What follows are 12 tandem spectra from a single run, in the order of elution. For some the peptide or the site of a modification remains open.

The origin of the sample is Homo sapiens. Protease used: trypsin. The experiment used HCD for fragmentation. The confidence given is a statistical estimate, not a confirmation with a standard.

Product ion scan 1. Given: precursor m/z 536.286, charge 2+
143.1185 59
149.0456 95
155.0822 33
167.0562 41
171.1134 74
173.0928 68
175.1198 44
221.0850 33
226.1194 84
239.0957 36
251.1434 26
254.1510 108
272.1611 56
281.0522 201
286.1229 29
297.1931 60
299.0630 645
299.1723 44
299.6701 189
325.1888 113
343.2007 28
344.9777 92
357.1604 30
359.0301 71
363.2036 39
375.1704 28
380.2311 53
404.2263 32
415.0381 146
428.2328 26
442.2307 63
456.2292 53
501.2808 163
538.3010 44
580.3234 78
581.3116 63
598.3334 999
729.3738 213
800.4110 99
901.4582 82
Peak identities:
175.1198 y(1)+ +R
404.2263 y(4)+ +GTA
501.2808 y(5)+ +P
251.1434 y(5)++
598.3334 y(6)+ +P
299.6701 y(6)++
729.3738 y(7)+ +M
800.4110 y(8)+ +A
901.4582 y(9)+ +T
171.1134 b(2)+ +VA
272.1611 b(3)+ +T
343.2007 b(4)+ +A
580.3234 y(6)-H2O+
581.3116 y(6)-NH3+
442.2307 y(9)-H2O++
254.1510 b(3)-H2O+
325.1888 b(4)-H2O+
456.2292 b(5)-H2O+
143.1185 a(2)+
155.0822 internal PG
173.0928 internal AT
375.1704 internal ATAM
Likeliest peptide: VATAMPPGTAR [99%]

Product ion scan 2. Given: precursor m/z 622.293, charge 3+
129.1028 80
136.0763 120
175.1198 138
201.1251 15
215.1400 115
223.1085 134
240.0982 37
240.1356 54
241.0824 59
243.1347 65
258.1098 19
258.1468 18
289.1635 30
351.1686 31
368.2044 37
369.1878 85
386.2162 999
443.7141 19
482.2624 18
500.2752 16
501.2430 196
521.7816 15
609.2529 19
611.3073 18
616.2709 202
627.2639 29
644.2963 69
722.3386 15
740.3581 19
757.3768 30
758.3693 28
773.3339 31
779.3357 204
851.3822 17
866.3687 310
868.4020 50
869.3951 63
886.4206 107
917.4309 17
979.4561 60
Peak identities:
175.1198 y(1)+ +R
289.1635 y(2)+ +N
386.2162 y(3)+ +P
501.2430 y(4)+ +D
616.2709 y(5)+ +D
779.3357 y(6)+ +Y
866.3687 y(7)+ +S
979.4561 y(8)+ +L
243.1347 b(2)+ +IE
500.2752 b(4)+ +KE
758.3693 b(6)+ +EE
886.4206 b(7)+ +Q
443.7141 b(7)++
368.2044 y(3)-H2O+
369.1878 y(3)-NH3+
482.2624 b(4)-H2O+
611.3073 b(5)-H2O+
740.3581 b(6)-H2O+
868.4020 b(7)-H2O+
869.3951 b(7)-NH3+
215.1400 a(2)+
201.1251 internal LS
240.0982 internal EQ-H2O
240.1356 internal EK-H2O
258.1098 internal EQ
258.1468 internal EK
136.0763 imm(Y)
Likeliest peptide: IEKEEEQLSYDDPNR [99%]

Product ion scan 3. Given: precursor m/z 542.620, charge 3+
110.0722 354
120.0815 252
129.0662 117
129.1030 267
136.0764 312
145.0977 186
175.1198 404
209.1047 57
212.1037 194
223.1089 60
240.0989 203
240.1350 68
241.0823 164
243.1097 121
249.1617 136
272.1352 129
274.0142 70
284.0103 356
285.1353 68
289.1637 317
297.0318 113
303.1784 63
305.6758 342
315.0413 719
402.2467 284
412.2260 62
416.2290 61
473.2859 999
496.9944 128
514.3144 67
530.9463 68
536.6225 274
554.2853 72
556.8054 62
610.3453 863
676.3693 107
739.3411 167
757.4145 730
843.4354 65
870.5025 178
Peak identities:
175.1198 y(1)+ +R
303.1784 y(2)+ +Q
402.2467 y(3)+ +V
473.2859 y(4)+ +A
610.3453 y(5)+ +H
305.6758 y(5)++
757.4145 y(6)+ +F
870.5025 y(7)+ +L
556.8054 y(9)++ +NQ
676.3693 y(11)-NH3++
240.0989 b(2)-H2O+
241.0823 b(2)-NH3+
739.3411 b(6)-NH3+
536.6225 p-H2O+++
209.1047 internal HA
243.1097 internal NQ
285.1353 internal FH
110.0722 imm(H)
120.0815 imm(F)
Likeliest peptide: QEQKNQLFHAVQR [90%]

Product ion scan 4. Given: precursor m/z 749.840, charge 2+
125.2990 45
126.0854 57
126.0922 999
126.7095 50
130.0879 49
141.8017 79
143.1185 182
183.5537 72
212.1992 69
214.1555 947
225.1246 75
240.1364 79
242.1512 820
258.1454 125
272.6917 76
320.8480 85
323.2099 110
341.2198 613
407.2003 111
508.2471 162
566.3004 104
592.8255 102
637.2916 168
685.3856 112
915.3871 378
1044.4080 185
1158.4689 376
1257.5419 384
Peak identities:
407.2003 y(3)+ +MEK
508.2471 y(4)+ +T
637.2916 y(5)+ +E
915.3871 y(7)+ +YD
1158.4689 y(9)+ +NE
1257.5419 y(10)+ +V
242.1512 b(2)+ +(ac)-KA
341.2198 b(3)+ +V
130.0879 y(1)-NH3+
258.1454 y(2)-H2O+
225.1246 b(2)-NH3+
323.2099 b(3)-H2O+
566.3004 b(5)-H2O+
143.1185 a(1)+
214.1555 a(2)+
Likeliest peptide: (ac)-KAVNEYDETMEK [99%]

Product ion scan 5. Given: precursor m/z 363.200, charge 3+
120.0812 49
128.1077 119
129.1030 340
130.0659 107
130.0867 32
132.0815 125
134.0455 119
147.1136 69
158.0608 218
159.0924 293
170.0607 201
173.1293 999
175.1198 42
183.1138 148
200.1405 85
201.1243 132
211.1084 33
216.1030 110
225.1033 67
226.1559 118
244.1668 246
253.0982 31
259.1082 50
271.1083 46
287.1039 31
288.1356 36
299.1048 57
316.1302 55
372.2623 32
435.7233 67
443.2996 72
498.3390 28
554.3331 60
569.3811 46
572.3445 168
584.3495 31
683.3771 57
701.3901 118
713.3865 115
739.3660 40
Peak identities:
147.1136 y(1)+ +K
244.1668 y(2)+ +P
372.2623 y(3)+ +K
443.2996 y(4)+ +A
572.3445 y(5)+ +E
701.3901 y(6)+ +E
201.1243 b(2)+ +SI
129.1030 y(1)-H2O+
130.0867 y(1)-NH3+
226.1559 y(2)-H2O+
554.3331 y(5)-H2O+
683.3771 y(6)-H2O+
435.7233 y(7)-NH3++
183.1138 b(2)-H2O+
173.1293 a(2)+
200.1405 internal AK
288.1356 internal WE-CO
316.1302 internal WE
159.0924 imm(W)
Likeliest peptide: SIWEEAKPK [99%]

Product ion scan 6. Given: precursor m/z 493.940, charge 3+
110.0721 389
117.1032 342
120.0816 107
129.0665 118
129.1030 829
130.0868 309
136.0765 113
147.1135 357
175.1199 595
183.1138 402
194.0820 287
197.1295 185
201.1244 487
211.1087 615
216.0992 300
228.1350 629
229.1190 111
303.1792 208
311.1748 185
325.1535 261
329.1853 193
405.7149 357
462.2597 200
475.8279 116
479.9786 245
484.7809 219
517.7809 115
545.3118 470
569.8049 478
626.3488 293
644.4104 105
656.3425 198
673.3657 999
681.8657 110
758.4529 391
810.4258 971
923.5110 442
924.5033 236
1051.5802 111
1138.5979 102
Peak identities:
175.1199 y(1)+ +R
303.1792 y(2)+ +Q
545.3118 y(4)+ +EI
673.3657 y(5)+ +Q
810.4258 y(6)+ +H
405.7149 y(6)++
923.5110 y(7)+ +L
462.2597 y(7)++
1138.5979 y(9)+ +SQ
569.8049 y(9)++
626.3488 y(10)++ +I
228.1350 b(2)+ +VQ
656.3425 y(5)-NH3+
517.7809 y(8)-NH3++
681.8657 y(11)-NH3++
211.1087 b(2)-NH3+
183.1138 internal IS-H2O
201.1244 internal IS
216.0992 internal SQ
311.1748 internal QIS-H2O
329.1853 internal QIS
110.0721 imm(H)
Likeliest peptide: VQISQLHQEIQR at M+1 [90%]

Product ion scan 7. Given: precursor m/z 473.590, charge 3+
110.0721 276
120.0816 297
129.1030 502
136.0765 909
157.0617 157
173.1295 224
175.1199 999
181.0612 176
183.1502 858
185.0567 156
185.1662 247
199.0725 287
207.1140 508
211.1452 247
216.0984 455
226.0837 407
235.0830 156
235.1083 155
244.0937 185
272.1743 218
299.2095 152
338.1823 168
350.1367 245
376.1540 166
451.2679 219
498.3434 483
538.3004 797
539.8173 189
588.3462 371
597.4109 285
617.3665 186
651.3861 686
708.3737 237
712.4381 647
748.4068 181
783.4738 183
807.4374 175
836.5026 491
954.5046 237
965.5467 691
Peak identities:
175.1199 y(1)+ +R
338.1823 y(2)+ +Y
451.2679 y(3)+ +L
538.3004 y(4)+ +S
651.3861 y(5)+ +L
836.5026 y(7)+ +GK
965.5467 y(8)+ +E
539.8173 y(9)++ +I
588.3462 y(10)++ +P
244.0937 b(2)+ +NE
226.0837 b(2)-H2O+
216.0984 a(2)+
183.1502 internal PI-CO
211.1452 internal PI
299.2095 internal GKL
136.0765 imm(Y)
Likeliest peptide: NEPIEGKLSLYR [90%]

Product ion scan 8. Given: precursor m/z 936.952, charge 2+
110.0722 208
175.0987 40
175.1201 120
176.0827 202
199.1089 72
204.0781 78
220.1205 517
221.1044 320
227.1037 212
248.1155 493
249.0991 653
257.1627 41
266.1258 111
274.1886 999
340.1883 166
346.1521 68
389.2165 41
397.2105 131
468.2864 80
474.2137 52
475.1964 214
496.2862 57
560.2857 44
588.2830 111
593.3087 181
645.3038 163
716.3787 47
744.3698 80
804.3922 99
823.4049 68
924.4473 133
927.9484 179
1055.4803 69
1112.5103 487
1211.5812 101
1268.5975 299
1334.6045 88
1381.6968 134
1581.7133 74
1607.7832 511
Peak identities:
175.1201 y(1)+ +R
274.1886 y(2)+ +V
389.2165 y(3)+ +D
593.3087 y(5)+ +GF
823.4049 y(7)+ +TE
924.4473 y(8)+ +T
1055.4803 y(9)+ +M
1112.5103 y(10)+ +G
1211.5812 y(11)+ +V
1268.5975 y(12)+ +G
1381.6968 y(13)+ +L
1607.7832 y(15)+ +PE
804.3922 y(15)++
266.1258 b(2)+ +QH
257.1627 y(2)-NH3+
248.1155 b(2)-H2O+
249.0991 b(2)-NH3+
346.1521 b(3)-NH3+
474.2137 b(4)-H2O+
475.1964 b(4)-NH3+
588.2830 b(5)-NH3+
645.3038 b(6)-NH3+
744.3698 b(7)-NH3+
1581.7133 b(15)-H2O+
927.9484 p-H2O++
199.1089 internal PE-CO
227.1037 internal PE
340.1883 internal PEL
397.2105 internal PELG
110.0722 imm(H)
Likeliest peptide: QHPELGVGMTTEGFDVR [99%]

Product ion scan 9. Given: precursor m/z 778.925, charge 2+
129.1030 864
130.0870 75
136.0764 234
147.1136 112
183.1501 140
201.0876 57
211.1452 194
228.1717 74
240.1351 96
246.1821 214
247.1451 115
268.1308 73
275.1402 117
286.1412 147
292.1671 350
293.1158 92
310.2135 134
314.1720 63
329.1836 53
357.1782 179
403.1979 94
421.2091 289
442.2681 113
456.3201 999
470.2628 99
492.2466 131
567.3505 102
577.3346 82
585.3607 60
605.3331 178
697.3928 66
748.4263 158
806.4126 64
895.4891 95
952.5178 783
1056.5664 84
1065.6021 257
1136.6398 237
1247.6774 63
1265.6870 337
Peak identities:
147.1136 y(1)+ +K
246.1821 y(2)+ +V
456.3201 y(4)+ +PI
585.3607 y(5)+ +E
748.4263 y(6)+ +Y
895.4891 y(7)+ +F
952.5178 y(8)+ +G
1065.6021 y(9)+ +I
1136.6398 y(10)+ +A
1265.6870 y(11)+ +E
697.3928 y(12)++ +K
292.1671 b(2)+ +YK
421.2091 b(3)+ +E
492.2466 b(4)+ +A
605.3331 b(5)+ +I
129.1030 y(1)-H2O+
130.0870 y(1)-NH3+
228.1717 y(2)-H2O+
567.3505 y(5)-H2O+
1247.6774 y(11)-H2O+
275.1402 b(2)-NH3+
403.1979 b(3)-H2O+
577.3346 a(5)+
183.1501 internal PI-CO
201.0876 internal EA
211.1452 internal PI
293.1158 internal YE
310.2135 internal PIV
314.1720 internal EAI
329.1836 internal KEA
442.2681 internal KEAI
136.0764 imm(Y)
Likeliest peptide: YKEAIGFYEPIVK [99%]

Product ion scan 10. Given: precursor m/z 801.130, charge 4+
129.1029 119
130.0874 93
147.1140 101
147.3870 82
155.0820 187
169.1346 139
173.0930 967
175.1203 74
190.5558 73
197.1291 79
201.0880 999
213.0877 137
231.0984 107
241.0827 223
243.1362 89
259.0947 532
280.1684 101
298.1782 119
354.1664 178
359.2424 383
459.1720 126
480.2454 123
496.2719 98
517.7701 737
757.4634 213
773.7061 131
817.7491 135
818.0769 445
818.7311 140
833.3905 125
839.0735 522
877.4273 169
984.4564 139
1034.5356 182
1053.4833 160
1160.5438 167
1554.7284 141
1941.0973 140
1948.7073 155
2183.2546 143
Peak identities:
147.1140 y(1)+ +K
480.2454 y(4)+ +GFE
1034.5356 y(9)+
517.7701 y(9)++
773.7061 y(20)+++
839.0735 y(22)+++ +PV
877.4273 y(23)+++ +D
201.0880 b(2)+ +AE
459.1720 b(4)+ +EE
984.4564 b(9)+
129.1029 y(1)-H2O+
130.0874 y(1)-NH3+
173.0930 a(2)+
169.1346 internal PV-CO
197.1291 internal PV
213.0877 internal DP
231.0984 internal TE
241.0827 internal EE-H2O
243.1362 internal EL
259.0947 internal EE
280.1684 internal PVT-H2O
298.1782 internal PVT
Likeliest peptide: AEEELDPVTLHNQALM(ox)NMDARPTEGFEK [55%]; or AEEELDPVTLHNQALMNM(ox)DARPTEGFEK [35%]
Too few site-determining ions to place the modification firmly.

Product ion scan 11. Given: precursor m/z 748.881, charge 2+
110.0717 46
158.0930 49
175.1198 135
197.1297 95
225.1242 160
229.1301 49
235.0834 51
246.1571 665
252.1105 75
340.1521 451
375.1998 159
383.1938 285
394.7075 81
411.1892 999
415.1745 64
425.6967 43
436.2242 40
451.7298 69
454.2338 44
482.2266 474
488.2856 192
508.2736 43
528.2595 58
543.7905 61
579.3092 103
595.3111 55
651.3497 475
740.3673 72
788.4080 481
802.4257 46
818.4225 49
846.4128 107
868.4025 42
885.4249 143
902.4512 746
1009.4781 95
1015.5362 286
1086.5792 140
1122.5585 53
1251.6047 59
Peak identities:
175.1198 y(1)+ +R
246.1571 y(2)+ +A
375.1998 y(3)+ +E
488.2856 y(4)+ +I
651.3497 y(5)+ +Y
788.4080 y(6)+ +H
394.7075 y(6)++
902.4512 y(7)+ +N
451.7298 y(7)++
1015.5362 y(8)+ +I
508.2736 y(8)++
1086.5792 y(9)+ +A
543.7905 y(9)++
579.3092 y(10)++ +A
225.1242 b(2)+ +(pyro)-QL
340.1521 b(3)+ +D
411.1892 b(4)+ +A
482.2266 b(5)+ +A
595.3111 b(6)+ +I
846.4128 b(8)+ +NH
1009.4781 b(9)+ +Y
1122.5585 b(10)+ +I
1251.6047 b(11)+ +E
158.0930 y(1)-NH3+
229.1301 y(2)-NH3+
885.4249 y(7)-NH3+
197.1297 a(2)+
383.1938 a(4)+
454.2338 a(5)+
818.4225 a(8)+
740.3673 p-NH3++
252.1105 internal NH
415.1745 internal NHY
528.2595 internal INHY
110.0717 imm(H)
Likeliest peptide: (pyro)-QLDAAINHYIEAR [99%]

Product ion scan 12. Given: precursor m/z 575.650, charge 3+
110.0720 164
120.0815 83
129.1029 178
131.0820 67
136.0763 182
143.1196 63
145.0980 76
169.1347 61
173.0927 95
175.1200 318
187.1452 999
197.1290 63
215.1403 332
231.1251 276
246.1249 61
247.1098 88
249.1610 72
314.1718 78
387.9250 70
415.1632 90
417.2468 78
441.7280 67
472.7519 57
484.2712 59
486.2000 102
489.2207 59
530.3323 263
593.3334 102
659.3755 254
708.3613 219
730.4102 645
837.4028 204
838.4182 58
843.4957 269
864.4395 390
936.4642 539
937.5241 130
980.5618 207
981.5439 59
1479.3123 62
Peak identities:
175.1200 y(1)+ +R
417.2468 y(3)+ +IE
530.3323 y(4)+ +I
659.3755 y(5)+ +E
730.4102 y(6)+ +A
843.4957 y(7)+ +I
980.5618 y(8)+ +H
441.7280 b(8)++
415.1632 b(4)-H2O+
486.2000 b(5)-H2O+
864.4395 b(8)-H2O+
247.1098 a(2)+
314.1718 internal IAE
110.0720 imm(H)
136.0763 imm(Y)
Likeliest peptide: (pyro)-QYASALKHIAEIIER [99%]